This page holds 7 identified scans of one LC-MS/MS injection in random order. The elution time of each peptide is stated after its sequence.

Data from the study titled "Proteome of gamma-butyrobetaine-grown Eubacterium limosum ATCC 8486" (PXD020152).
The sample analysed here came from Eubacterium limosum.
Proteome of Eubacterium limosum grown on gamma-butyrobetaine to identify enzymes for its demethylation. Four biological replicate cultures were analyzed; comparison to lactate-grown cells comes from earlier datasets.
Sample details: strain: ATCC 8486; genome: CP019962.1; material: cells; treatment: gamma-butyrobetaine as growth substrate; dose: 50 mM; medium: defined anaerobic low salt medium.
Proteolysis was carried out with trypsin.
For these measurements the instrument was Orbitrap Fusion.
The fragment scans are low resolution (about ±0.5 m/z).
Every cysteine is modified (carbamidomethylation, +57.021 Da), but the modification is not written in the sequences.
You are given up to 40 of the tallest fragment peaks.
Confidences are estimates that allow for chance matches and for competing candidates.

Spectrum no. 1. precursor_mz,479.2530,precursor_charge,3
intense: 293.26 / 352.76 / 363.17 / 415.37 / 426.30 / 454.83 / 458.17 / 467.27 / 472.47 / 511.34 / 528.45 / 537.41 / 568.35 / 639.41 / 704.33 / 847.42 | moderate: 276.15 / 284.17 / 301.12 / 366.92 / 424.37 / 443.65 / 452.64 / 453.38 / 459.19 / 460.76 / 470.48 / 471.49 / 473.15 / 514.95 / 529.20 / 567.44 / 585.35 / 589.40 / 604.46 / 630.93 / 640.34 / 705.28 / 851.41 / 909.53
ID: GTAANLGFDLLSEK
Est. probability: 99%
Annotation: 276.15 (y2), 284.17 (b7-H2O++ or b4-NH3), 293.26 (b7++), 301.12 (b4), 352.76 (y6++), 363.17 (y3), 366.92 (b8++), 415.37 (b5 or b9-H2O++), 424.37 (b9++), 426.30 (y7++), 454.83 (y8++), 511.34 (y9++ or b6-NH3), 528.45 (b6 or b11-H2O++), 537.41 (b11++), 568.35 (y10++), 585.35 (b7), 589.40 (y5), 639.41 (y12++), 704.33 (y6), 705.28 (y6 13C), 847.42 (b9), 851.41 (y7)
Recorded at 33.8 min

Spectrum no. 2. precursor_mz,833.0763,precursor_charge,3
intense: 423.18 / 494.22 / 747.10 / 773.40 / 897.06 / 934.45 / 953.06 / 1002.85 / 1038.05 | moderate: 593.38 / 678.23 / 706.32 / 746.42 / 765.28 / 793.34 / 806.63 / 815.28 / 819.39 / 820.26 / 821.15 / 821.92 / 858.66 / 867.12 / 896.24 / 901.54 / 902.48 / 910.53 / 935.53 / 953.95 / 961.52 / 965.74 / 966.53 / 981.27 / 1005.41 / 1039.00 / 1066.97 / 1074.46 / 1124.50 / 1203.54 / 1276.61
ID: YGDDVQSPVIEMGTADIIVAFEK
Est. probability: 99%
Annotation: 423.18 (y3), 494.22 (y4), 593.38 (y5 or b11-H2O++), 678.23 (b6), 706.32 (y6), 747.10 (b14++), 765.28 (b7), 773.40 (b15-H2O++), 819.39 (y7), 867.12 (y16++), 896.24 (b17++), 901.54 (y17-H2O++), 910.53 (y17++), 934.45 (y8), 935.53 (y8 13C), 953.06 (b18++), 961.52 (b9), 1002.85 (b19++), 1005.41 (y9), 1038.05 (b20++), 1074.46 (b10), 1203.54 (b11), 1276.61 (y12-H2O)
Recorded at 41.1 min

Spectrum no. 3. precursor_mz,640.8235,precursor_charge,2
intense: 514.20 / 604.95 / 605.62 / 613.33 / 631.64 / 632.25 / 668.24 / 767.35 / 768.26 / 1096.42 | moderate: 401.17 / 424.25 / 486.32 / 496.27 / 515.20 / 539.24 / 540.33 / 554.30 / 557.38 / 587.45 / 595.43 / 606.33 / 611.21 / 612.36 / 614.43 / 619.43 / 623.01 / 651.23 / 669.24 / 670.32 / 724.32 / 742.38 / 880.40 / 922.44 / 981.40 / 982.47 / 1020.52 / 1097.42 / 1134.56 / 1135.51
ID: ALDTLVEDYNK
Est. probability: 99%
Annotation: 401.17 (b4), 424.25 (y3), 486.32 (a5), 496.27 (b5-H2O), 514.20 (b5), 515.20 (b5 13C), 539.24 (y4), 540.33 (y4 13C), 613.33 (b6), 614.43 (b6 13C), 631.64 (precursor-H2O++), 651.23 (y5-NH3), 668.24 (y5), 669.24 (y5 13C), 724.32 (b7-H2O), 742.38 (b7), 767.35 (y6), 768.26 (y6 13C), 880.40 (y7), 981.40 (y8), 1020.52 (b9), 1096.42 (y9), 1097.42 (y9 13C), 1134.56 (b10)
Recorded at 29.0 min

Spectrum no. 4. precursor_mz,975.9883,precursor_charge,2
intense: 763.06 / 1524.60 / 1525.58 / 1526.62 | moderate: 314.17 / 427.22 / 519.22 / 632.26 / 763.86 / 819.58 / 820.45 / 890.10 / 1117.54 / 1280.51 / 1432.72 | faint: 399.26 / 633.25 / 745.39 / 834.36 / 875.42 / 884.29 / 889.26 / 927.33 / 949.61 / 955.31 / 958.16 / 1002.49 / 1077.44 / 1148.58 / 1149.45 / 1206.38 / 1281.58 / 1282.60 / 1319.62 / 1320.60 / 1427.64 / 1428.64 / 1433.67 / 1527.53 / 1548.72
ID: ALEIPFYDQELIDEGAK
Est. probability: 99%
Annotation: 314.17 (b3), 399.26 (a4), 427.22 (b4), 519.22 (y5), 632.26 (y6), 633.25 (y6 13C), 745.39 (y7), 763.06 (y13++), 819.58 (y14++), 834.36 (b7), 949.61 (b8), 1002.49 (y9), 1077.44 (b9), 1117.54 (y10), 1280.51 (y11), 1281.58 (y11 13C), 1319.62 (b11), 1320.60 (b11 13C), 1427.64 (y12), 1428.64 (y12 13C), 1432.72 (b12), 1433.67 (b12 13C), 1524.60 (y13), 1525.58 (y13 13C)
Recorded at 36.1 min

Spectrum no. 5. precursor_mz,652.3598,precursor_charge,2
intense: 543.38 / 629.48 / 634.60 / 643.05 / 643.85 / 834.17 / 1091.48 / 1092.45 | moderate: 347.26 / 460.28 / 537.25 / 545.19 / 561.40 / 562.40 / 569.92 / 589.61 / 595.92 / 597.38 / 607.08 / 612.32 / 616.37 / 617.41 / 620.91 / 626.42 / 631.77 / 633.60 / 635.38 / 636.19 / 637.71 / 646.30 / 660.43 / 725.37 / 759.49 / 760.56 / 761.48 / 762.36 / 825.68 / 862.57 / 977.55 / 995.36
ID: VINDTTVTIAEK
Est. probability: 99%
Annotation: 347.26 (y3), 460.28 (y4), 543.38 (b5), 561.40 (y5), 616.37 (a6), 626.42 (b6-H2O), 643.05 (precursor-H2O++), 660.43 (y6), 725.37 (b7-H2O), 761.48 (y7), 862.57 (y8), 977.55 (y9), 1091.48 (y10), 1092.45 (y10 13C)
Recorded at 25.3 min

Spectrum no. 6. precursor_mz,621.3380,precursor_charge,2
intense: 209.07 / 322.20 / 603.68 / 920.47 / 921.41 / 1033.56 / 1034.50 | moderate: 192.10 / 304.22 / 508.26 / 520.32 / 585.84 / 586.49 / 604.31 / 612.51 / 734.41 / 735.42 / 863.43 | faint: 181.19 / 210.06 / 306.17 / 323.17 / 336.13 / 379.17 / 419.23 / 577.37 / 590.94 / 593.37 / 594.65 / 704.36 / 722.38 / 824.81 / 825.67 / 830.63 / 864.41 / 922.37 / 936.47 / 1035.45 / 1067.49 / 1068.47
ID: AHIGELTTLMR
Est. probability: 99%
Annotation: 181.19 (a2), 192.10 (b2-NH3), 209.07 (b2), 304.22 (b3-H2O), 306.17 (y2), 322.20 (b3), 379.17 (b4), 419.23 (y3), 508.26 (b5), 520.32 (y4), 585.84 (y10++), 593.37 (a6), 604.31 (y5-NH3), 612.51 (precursor-H2O++), 704.36 (b7-H2O), 722.38 (b7), 734.41 (y6), 735.42 (y6 13C), 863.43 (y7), 864.41 (y7 13C), 920.47 (y8), 921.41 (y8 13C), 936.47 (b9), 1033.56 (y9), 1034.50 (y9 13C), 1067.49 (b10), 1068.47 (b10 13C)
Recorded at 28.3 min

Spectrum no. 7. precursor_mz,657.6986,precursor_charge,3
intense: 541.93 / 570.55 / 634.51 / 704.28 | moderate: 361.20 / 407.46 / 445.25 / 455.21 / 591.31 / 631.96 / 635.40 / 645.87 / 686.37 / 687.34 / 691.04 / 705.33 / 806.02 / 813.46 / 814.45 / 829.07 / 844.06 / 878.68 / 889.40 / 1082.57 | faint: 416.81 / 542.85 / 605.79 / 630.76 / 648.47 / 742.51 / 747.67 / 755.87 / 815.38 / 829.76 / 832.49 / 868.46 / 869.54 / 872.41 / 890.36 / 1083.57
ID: NTVYLIGAGPGDPELITLK
Est. probability: 99%
Annotation: 361.20 (y3), 445.25 (b9++), 541.93 (y10++), 570.55 (y11++), 591.31 (b5), 605.79 (y12++), 634.51 (y13++), 686.37 (b6-H2O), 691.04 (y14++), 704.28 (b6), 705.33 (b6 13C), 806.02 (b16++), 813.46 (y7), 829.07 (y16++), 832.49 (b8), 872.41 (b9-NH3), 878.68 (y17++), 889.40 (b9), 890.36 (b9 13C), 1082.57 (y10), 1083.57 (y10 13C)
Recorded at 35.6 min